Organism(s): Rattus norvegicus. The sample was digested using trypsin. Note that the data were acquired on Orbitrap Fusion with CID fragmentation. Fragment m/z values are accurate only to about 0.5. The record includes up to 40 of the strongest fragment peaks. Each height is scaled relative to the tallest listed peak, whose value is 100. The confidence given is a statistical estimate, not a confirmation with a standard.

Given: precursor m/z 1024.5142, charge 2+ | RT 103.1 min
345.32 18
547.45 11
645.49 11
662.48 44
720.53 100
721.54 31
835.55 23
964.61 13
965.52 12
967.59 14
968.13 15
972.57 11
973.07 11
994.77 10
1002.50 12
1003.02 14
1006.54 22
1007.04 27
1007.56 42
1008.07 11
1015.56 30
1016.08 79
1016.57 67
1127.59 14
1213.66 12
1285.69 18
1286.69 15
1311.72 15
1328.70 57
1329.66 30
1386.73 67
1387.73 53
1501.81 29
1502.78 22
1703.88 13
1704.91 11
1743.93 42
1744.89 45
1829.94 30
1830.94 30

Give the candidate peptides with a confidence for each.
{"NK[iTRAQ8plex]DTGTYEDFVEGLR": "99%"}

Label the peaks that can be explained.
y3 (345.32); y6 (720.53); y7 (835.55); y8 (964.61); y9 (1127.59); y11 (1285.69); y12 (1386.73); y13 (1501.81); y14²⁺ (967.59); b2 (547.45); b3 (662.48); b8 (1213.66); b9 (1328.70); b12 (1703.88); b3-NH3 (645.49); b9-NH3 (1311.72); b13-NH3 (1743.93); precursor-H2O²⁺ (1015.56); y6 isotope (721.54); y11 isotope (1286.69); b9 isotope (1329.66); y12 isotope (1387.73); y13 isotope (1502.78); b12 isotope (1704.91); b13-NH3 isotope (1744.89)

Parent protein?
Myosin light chain 3 (Myl3, P16409), residues 129 to 143.

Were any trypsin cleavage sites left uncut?
1, located after K2.